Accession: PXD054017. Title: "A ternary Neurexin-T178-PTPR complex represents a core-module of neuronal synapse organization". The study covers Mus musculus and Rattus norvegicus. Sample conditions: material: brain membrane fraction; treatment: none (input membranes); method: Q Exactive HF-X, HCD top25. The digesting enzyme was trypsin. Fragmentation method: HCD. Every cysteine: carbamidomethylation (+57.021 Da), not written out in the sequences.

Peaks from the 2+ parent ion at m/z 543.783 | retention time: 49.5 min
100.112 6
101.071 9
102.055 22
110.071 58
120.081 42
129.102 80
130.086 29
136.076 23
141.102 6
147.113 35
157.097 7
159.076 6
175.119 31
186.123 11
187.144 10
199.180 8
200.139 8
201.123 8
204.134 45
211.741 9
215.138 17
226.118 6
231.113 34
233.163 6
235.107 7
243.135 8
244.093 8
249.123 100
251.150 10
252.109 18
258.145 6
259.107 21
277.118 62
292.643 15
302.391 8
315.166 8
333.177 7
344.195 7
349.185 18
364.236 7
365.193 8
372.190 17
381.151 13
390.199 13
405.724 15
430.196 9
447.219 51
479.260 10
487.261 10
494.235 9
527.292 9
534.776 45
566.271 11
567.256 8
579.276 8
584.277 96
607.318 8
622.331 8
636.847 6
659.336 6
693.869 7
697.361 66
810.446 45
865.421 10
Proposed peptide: EFLLHNEGK (50%); EFILHNEGK (50%)
Measured neutral mass: 1085.551 Da
Identified fragments, assuming the first:
100.112 6 n/a
101.071 9 n/a
102.055 22 a1
110.071 58 Imm-H
120.081 42 Imm-F
129.102 80 y1-H2O
130.086 29 y1-NH3
136.076 23 n/a
141.102 6 n/a
147.113 35 y1
157.097 7 n/a
159.076 6 n/a
175.119 31 n/a
186.123 11 y2-H2O
187.144 10 n/a
199.180 8 n/a
200.139 8 n/a
201.123 8 n/a
204.134 45 y2
211.741 9 n/a
215.138 17 n/a
226.118 6 n/a
231.113 34 n/a
233.163 6 n/a
235.107 7 n/a
243.135 8 n/a
244.093 8 int. NE
249.123 100 a2
251.150 10 int. LH
252.109 18 int. HN
258.145 6 n/a
259.107 21 b2-H2O
277.118 62 b2
292.643 15 y5^2
302.391 8 n/a
315.166 8 y3-H2O
333.177 7 y3
344.195 7 n/a
349.185 18 y6^2
364.236 7 int. LLH
365.193 8 int. LHN
372.190 17 b3-H2O
381.151 13 int. HNE
390.199 13 b3
405.724 15 y7^2
430.196 9 y4-NH3
447.219 51 y4
479.260 10 y8^2
487.261 10 n/a
494.235 9 int. LHNE
527.292 9 n/a
534.776 45 precursor-H2O^2
566.271 11 y5-H2O
567.256 8 y5-NH3
579.276 8 n/a
584.277 96 y5
607.318 8 n/a
622.331 8 b5-H2O
636.847 6 n/a
659.336 6 n/a
693.869 7 n/a
697.361 66 y6
810.446 45 y7
865.421 10 b7-H2O